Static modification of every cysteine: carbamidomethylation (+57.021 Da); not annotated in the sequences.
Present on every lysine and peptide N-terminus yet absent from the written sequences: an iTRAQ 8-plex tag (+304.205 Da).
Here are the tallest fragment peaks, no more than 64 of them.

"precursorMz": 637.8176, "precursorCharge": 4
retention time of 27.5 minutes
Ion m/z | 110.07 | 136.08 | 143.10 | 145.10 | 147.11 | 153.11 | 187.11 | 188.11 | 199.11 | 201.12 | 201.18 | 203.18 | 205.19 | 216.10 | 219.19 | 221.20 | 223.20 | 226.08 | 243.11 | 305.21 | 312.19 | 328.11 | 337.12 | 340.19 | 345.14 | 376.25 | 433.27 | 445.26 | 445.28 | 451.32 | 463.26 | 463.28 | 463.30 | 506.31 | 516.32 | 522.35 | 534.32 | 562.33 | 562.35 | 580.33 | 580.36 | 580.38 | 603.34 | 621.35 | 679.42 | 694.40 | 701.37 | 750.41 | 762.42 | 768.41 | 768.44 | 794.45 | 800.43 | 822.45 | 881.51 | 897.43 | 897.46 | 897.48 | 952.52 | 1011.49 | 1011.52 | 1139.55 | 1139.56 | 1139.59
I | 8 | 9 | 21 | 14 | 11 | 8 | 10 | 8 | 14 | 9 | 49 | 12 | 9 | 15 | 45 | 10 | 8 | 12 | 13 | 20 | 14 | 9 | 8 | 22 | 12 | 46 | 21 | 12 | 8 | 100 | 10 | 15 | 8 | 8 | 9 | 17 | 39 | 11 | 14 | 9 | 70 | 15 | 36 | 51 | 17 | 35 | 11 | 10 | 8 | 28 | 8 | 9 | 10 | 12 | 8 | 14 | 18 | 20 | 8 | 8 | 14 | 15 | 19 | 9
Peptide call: ASASFENQLSQEASDVEK 99%
Formula: C94[13C]14H174N28[15N]2O40 | Precursor mass error: -19.6 ppm | Intensity explained: 49% | Bond coverage: 13 of 17 | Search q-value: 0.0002 | Source protein: NADPH-protochlorophyllide oxidoreductase (Ahy_A08g040226, A0A445BZ81) | Residues whose order the peaks leave open: L9-E12, A13-S14
Fragment matches:
- 201.12: int LS
- 216.10: int SQ
- 243.11: int NQ
- 305.21: whole tag
- 345.14: int SQE
- 376.25: b1
- 445.26: b2-H2O
- 451.32: y1
- 463.28: b2
- 534.32: b3
- 562.35: y2-H2O
- 580.36: y2
- 603.34: b4-H2O
- 621.35: b4
- 679.42: y3
- 750.41: b5-H2O
- 768.41: b5
- 794.45: y4
- 897.46: b6
- 952.52: y6
- 1011.49: b7
- 1139.56: b8

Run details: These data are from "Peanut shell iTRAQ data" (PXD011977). The sample is from Arachis hypogaea. Sample conditions: run type: fraction series; material: shell; extract: high-pH reversed-phase peptide fraction; itraq channels: mixed treatment conditions. Proteins were digested with trypsin. Instrument: TripleTOF 5600.